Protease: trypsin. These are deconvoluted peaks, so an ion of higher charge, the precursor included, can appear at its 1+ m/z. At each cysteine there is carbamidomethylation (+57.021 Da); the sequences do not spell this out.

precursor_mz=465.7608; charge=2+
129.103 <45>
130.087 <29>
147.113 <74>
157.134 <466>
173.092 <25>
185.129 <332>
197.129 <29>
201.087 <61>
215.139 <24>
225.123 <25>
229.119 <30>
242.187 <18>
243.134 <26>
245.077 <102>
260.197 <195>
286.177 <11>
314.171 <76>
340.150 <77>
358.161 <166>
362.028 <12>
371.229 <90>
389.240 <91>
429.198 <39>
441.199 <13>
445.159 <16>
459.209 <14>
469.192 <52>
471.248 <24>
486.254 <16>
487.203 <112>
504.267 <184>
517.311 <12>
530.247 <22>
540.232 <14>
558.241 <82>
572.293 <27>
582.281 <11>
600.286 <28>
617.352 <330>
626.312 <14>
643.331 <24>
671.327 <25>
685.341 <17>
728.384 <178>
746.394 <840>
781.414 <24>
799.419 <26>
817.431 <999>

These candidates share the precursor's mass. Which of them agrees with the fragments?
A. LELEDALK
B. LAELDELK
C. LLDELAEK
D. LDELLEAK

The answer is B. Matching b and y ions: 6 for A, 10 for B, 3 for C and 5 for D.

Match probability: 0.99
Peaks accounted for: 129.103 y1-H2O, 130.087 y1-NH3, 147.113 y1, 157.134 a2, 173.092 int(AE-CO), 185.129 b2, 201.087 int(AE), 215.139 int(EL-CO), 225.123 int(EL-H2O), 229.119 int(LD), 242.187 y2-H2O, 243.134 int(EL), 245.077 int(DE), 260.197 y2, 286.177 a3, 314.171 b3, 340.150 int(ELD-H2O), 358.161 int(ELD), 371.229 y3-H2O, 389.240 y3, 429.198 int(AELD), 471.248 int(LDEL), 486.254 y4-H2O, 487.203 int(ELDE), 504.267 y4, 617.352 y5, 643.331 a6, 671.327 b6, 728.384 y6-H2O, 746.394 y6, 799.419 y7-H2O, 817.431 y7